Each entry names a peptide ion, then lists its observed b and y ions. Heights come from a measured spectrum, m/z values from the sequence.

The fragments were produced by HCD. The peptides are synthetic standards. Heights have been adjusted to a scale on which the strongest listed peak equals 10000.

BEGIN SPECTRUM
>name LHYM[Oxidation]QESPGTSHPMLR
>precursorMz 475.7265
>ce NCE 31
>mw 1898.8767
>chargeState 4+
Product m/z, height, label
175.119, 1500, y1
251.150, 2700, b2
258.652, 1899, y4 2+
281.128, 600, b4 2+
288.203, 400, y2
327.181, 700, y5 2+
332.508, 2400, y9 3+
345.157, 200, b5 2+
370.697, 600, y6 2+
409.679, 600, b6 2+
414.214, 2100, b3
419.243, 800, y3
421.221, 600, y7 2+
449.732, 3000, y8 2+
462.203, 600, b12 3+
498.258, 10000, y9 2+
516.296, 9302, y4
541.774, 2200, y10 2+
561.249, 2200, b4
653.355, 1500, y5
689.308, 2200, b5
740.387, 1600, y6
818.350, 1100, b6
841.435, 1000, y7
898.456, 2100, y8
905.382, 100, b7
995.509, 200, y9
END SPECTRUM

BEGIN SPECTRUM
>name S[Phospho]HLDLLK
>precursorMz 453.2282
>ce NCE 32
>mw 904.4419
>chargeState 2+
Product m/z, height, label
147.113, 10000, y1
260.197, 1801, y2
305.065, 1300, b2
369.729, 700, y6 2+
373.281, 2000, y3
418.149, 400, b3
488.308, 1000, y4
533.176, 2000, b4
601.392, 2200, y5
646.260, 1100, b5
END SPECTRUM

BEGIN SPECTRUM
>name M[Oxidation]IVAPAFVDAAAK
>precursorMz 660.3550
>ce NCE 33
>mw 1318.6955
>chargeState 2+
Product m/z, height, label
147.113, 700, y1
218.150, 600, y2
261.127, 8101, b2
289.187, 600, y3
360.195, 10000, b3
361.198, 1000, y7 2+
431.232, 1000, b4
445.243, 1500, y9 2+
475.251, 1801, y5
480.761, 200, y10 2+
574.320, 1100, y6
721.388, 1300, y7
746.391, 100, b7
792.425, 700, y8
889.478, 9199, y9
960.515, 5400, y10
1059.583, 4299, y11
1172.667, 200, y12
END SPECTRUM

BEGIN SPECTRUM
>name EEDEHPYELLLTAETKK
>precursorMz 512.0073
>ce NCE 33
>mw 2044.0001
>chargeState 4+
Product m/z, height, label
147.113, 1000, y1
275.208, 1100, y2
288.671, 600, y5 2+
339.195, 1700, y6 2+
376.255, 2100, y3
395.737, 1300, y7 2+
452.279, 400, y8 2+
469.269, 300, y12 3+
505.298, 2500, y4
508.821, 100, y9 2+
514.956, 100, y13 3+
515.193, 400, b8 2+
571.735, 400, b9 2+
576.335, 5801, y5
596.312, 300, y15 3+
640.221, 500, b5
677.383, 10000, y6
703.401, 700, y12 2+
790.467, 4099, y7
900.337, 300, b7
903.551, 800, y8
1016.635, 100, y9
1029.380, 1300, b8
1142.464, 1700, b9
1255.548, 500, b10
END SPECTRUM

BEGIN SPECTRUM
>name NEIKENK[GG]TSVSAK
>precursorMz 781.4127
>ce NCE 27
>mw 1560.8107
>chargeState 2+
Product m/z, height, label
147.113, 1600, y1
218.150, 600, y2
244.093, 4700, b2
305.182, 3601, y3
357.177, 3501, b3
404.250, 700, y4
485.272, 600, b4
491.282, 700, y5
592.330, 1500, y6
603.328, 5298, y10 2+
614.314, 1500, b5
659.870, 10000, y11 2+
708.360, 1600, b12 2+
724.391, 3799, y12 2+
834.468, 1000, y7
948.511, 3101, y8
1071.543, 900, b8
1077.553, 5498, y9
1205.648, 5601, y10
1257.643, 1801, b10
1318.733, 1100, y11
1344.675, 1000, b11
END SPECTRUM

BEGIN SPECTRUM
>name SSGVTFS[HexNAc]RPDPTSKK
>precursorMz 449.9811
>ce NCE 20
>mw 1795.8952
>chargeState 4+
Product m/z, height, label
147.113, 600, y1
175.071, 10000, b2
232.093, 3101, b3
258.145, 500, y7 3+
331.161, 7402, b4
432.209, 1000, b5
541.618, 2600, y13 3+
560.340, 4800, y5
683.354, 1899, y10 2+
733.878, 3401, y11 2+
END SPECTRUM

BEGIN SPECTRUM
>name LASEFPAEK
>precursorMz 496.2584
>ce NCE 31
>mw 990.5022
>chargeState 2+
Product m/z, height, label
147.113, 1000, y1
185.128, 4700, b2
222.626, 100, y4 2+
272.160, 400, b3
276.155, 600, y2
347.193, 300, y3
444.245, 7700, y4
591.314, 4199, y5
720.356, 1200, y6
807.388, 10000, y7
878.425, 4199, y8
END SPECTRUM

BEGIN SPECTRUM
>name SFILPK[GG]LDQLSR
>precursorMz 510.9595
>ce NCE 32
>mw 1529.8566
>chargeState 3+
Product m/z, height, label
175.119, 200, y1
235.108, 1700, b2
262.151, 200, y2
348.192, 800, b3
375.235, 300, y3
487.275, 300, y7 2+
503.294, 700, y4
535.801, 10000, y8 2+
592.343, 1400, y9 2+
618.321, 800, y5
731.405, 1100, y6
973.543, 400, y7
1070.595, 1100, y8
END SPECTRUM

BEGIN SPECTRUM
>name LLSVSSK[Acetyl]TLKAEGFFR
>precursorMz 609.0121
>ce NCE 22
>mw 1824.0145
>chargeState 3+
Product m/z, height, label
227.175, 1400, b2
314.207, 200, b3
663.364, 300, y11 2+
706.880, 1600, y12 2+
726.357, 100, y6
756.414, 900, y13 2+
799.930, 10000, y14 2+
856.473, 700, y15 2+
END SPECTRUM

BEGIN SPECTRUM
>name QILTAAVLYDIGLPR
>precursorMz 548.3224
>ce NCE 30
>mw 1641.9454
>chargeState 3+
Product m/z, height, label
175.119, 700, y1
242.150, 600, b2
272.172, 2000, y2
278.184, 200, y5 2+
355.234, 500, b3
385.256, 1300, y3
417.229, 200, y7 2+
442.277, 10000, y4
456.282, 600, b4
527.319, 200, b5
555.361, 5298, y5
598.356, 3201, b6
670.388, 7300, y6
697.424, 3401, b7
810.508, 1400, b8
833.452, 6299, y7
946.536, 1600, y8
1088.599, 300, b10
END SPECTRUM